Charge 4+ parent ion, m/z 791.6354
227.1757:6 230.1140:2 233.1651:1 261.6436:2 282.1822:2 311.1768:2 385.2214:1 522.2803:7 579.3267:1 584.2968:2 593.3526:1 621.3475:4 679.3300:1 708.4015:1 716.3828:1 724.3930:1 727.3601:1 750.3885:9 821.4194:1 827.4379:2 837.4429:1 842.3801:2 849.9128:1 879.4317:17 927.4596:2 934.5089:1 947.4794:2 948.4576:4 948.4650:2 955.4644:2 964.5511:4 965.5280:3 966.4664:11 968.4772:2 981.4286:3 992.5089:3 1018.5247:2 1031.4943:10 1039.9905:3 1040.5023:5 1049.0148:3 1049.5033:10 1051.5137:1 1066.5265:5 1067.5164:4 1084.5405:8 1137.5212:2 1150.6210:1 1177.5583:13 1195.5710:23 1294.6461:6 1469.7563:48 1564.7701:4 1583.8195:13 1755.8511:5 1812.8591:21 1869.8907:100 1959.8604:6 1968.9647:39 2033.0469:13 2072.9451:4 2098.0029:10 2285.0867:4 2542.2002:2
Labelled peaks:
230.1140 internal TQ
261.6436 b4++
311.1768 b5++
385.2214 b3
522.2803 b4
579.3267 y5
593.3526 a5
621.3475 b5
750.3885 b6
849.9128 y15++
879.4317 b7
948.4576 b8-H2O
966.4664 b8
1040.5023 y20-NH3++
1049.0148 y20++
1049.5033 b9-H2O
1051.5137 y9-H2O
1067.5164 b9
1177.5583 b10-H2O
1195.5710 b10
1294.6461 b11
1469.7563 y12
1755.8511 y16
1812.8591 y17
1869.8907 y18
1968.9647 y19
2285.0867 y22
Candidate: REVHVEESTQVGGGGGDPFRDVFESFLGR
How sure: confident
PTMs: none
Elemental formula: C137H207N41O46
Calculated monoisotopic mass: 3162.5119 Da
Organism: Danio rerio
Observed mass: 3162.512 Da
Residues the ladder does not order: R1-V3, G15-D17, P18-E24, S25-R29

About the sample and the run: The material is from Danio rerio. Proteolytic enzyme: trypsin. Instrument | Q Exactive HF. Note that fragments of known charge are reported as if singly charged.